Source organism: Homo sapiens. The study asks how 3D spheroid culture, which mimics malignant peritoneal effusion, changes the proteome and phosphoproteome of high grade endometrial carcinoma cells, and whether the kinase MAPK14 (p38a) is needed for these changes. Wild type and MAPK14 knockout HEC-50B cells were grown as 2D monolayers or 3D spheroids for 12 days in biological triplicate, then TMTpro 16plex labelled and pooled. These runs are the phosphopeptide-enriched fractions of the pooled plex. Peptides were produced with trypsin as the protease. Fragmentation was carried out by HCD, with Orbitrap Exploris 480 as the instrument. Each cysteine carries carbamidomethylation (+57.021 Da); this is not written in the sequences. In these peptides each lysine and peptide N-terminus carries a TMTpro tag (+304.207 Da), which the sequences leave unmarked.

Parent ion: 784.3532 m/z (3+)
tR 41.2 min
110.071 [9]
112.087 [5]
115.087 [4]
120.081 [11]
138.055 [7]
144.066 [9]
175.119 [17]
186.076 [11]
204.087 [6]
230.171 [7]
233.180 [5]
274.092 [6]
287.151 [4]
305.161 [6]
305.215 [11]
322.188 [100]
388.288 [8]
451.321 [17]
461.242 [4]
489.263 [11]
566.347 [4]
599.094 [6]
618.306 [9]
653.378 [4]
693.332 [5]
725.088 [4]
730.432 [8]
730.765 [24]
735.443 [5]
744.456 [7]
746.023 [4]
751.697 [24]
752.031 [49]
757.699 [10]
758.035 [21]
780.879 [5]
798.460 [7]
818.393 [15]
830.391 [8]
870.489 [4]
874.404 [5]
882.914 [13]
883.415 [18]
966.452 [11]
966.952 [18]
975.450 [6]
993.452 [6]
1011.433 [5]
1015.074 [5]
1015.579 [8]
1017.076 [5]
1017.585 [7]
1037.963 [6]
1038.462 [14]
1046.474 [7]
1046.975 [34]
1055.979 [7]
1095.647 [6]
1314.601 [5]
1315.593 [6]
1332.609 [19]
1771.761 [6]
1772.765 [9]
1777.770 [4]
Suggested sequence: S(+79.97)DEFRPQNYHQQDFR
Est. probability: 99%
Mods: phosphorylation on S1
Precursor mass error: -3.2 ppm
Protein: Chromodomain-helicase-DNA-binding protein 2 (CHD2, O14647)
Protein's organism: Homo sapiens
Precursor neutral mass: 2350.038 Da
Order taken from the database: S1-D2, F4-R5, P6-N8, Q11-D13
What each peak is: y_2 at 322.19 | p-H3PO4 3+ M+1 at 752.03 | p-H3PO4 3+ at 751.70 | y_10 at 1332.61 | b_13-H3PO4 2+ M+1 at 966.95 | y_13 2+ M+1 at 883.42 | y_1 at 175.12 | y_12 2+ at 818.39 | y_13 2+ at 882.91 | b_13-H3PO4 2+ at 966.45 | b_2-H3PO4 at 489.26 | immonium F at 120.08 | intact tag at 305.22 | immonium H at 110.07 | b_3-H3PO4 at 618.31 | y_6 at 830.39 | y_10-NH3 at 1315.59 | y_7 at 993.45 | y_2-NH3 at 305.16 | y_7-H2O at 975.45 | y_5 at 693.33 | y_10-H2O at 1314.60 | immonium R-NH3 at 112.09 | y_13-NH3 2+ at 874.40 | b_10-H3PO4 2+ at 780.88 | b_5-H3PO4 2+ at 461.24